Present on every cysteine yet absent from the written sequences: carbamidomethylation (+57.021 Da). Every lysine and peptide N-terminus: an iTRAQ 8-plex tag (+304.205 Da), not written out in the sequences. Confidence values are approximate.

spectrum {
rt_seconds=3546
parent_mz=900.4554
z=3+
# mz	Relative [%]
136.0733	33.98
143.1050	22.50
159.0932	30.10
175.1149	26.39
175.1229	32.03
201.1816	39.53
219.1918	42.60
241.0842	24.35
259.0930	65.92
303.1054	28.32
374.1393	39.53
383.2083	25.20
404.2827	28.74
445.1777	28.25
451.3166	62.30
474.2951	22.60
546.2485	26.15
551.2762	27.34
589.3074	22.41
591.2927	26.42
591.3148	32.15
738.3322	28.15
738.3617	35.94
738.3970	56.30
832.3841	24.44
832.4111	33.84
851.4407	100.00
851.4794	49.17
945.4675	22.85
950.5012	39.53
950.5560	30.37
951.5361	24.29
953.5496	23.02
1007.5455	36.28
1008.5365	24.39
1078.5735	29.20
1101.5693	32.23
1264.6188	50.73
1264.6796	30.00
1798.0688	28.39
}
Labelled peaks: y1 +R = 175.1149, y4 +DWI = 589.3074, y6 +NE = 832.3841, y7 +L = 945.4675, y9 +GV = 1101.5693, y9 2+ = 551.2762, y10 +Y = 1264.6188, b3 +NGD = 591.3148, b4 +F = 738.3617, b5 +I = 851.4407, b6 +V = 950.5012, b7 +G = 1007.5455, b8 +A = 1078.5735, Y immonium = 136.0733, W immonium = 159.0932
Ranked matches:
* NGDFIVGAEEVYGVLNEDWIR	99%
Monoisotopic mass: 2698.3545 Da; Mass error: -3.8 ppm; Bonds covered: 12 of 20; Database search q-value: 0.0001; Protein: Glycoside hydrolase family 5 domain-containing protein (Ahy_B08g089072, A0A444XWL3); Taxon: Arachis hypogaea; Order not shown by the fragments: N1-D3, E9-V11, G13-V14, N16-E17, D18-I20

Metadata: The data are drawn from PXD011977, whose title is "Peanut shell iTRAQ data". Species: Arachis hypogaea. The digest was prepared with trypsin. The data come from TripleTOF 5600.